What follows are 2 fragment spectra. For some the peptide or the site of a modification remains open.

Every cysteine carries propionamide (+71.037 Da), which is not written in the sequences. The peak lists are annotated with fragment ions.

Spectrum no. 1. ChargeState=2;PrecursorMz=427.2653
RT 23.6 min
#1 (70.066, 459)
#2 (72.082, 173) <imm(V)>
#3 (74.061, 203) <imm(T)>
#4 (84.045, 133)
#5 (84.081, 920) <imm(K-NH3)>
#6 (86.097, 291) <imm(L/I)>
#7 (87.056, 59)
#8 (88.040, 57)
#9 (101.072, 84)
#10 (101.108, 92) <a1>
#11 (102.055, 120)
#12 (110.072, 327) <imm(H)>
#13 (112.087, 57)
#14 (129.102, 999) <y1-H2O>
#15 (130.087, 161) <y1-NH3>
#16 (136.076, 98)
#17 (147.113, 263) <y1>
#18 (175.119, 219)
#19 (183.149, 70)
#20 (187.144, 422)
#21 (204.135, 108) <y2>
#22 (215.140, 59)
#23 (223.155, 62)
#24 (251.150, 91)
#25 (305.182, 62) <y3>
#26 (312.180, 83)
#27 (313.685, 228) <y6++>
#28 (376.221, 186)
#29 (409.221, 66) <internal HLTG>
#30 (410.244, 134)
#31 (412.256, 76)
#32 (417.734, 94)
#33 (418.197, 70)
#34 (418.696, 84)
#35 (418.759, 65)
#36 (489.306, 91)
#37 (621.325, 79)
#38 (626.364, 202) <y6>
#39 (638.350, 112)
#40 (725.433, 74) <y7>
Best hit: KVAHLTGK [85%]
Elemental formula: C38H68N12O10
Error: -2.4 ppm
Explained intensity: 58%
Protein match: Tumor necrosis factor ligand superfamily member 6 (FASLG, P48023)

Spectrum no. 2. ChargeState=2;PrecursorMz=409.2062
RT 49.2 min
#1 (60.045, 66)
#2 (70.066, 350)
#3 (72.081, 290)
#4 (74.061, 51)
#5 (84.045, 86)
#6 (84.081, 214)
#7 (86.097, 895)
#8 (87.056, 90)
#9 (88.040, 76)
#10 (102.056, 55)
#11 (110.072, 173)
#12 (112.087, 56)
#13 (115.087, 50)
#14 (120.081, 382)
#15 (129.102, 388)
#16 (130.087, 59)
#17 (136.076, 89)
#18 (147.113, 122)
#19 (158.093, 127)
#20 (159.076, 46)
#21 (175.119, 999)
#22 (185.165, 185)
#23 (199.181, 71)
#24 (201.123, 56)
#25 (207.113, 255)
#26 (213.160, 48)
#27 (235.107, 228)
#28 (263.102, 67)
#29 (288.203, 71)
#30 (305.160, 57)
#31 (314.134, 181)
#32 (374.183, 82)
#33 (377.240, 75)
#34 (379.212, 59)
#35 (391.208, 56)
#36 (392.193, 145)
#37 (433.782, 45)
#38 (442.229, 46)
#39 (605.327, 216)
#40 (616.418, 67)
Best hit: none found

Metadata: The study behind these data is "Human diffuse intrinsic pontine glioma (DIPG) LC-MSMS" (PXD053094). The sample was prepared from Homo sapiens. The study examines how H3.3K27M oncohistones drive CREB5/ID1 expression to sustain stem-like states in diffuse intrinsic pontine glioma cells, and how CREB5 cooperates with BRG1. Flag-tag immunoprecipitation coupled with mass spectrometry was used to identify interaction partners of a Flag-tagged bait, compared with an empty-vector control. Experimental condition: material: anti-Flag immunoprecipitate from whole-cell lysate; extract: Flag affinity pull-down, SDS-PAGE gel bands. The proteins were cleaved with trypsin. The instrument in this experiment was Q Exactive HF; ions were fragmented by HCD.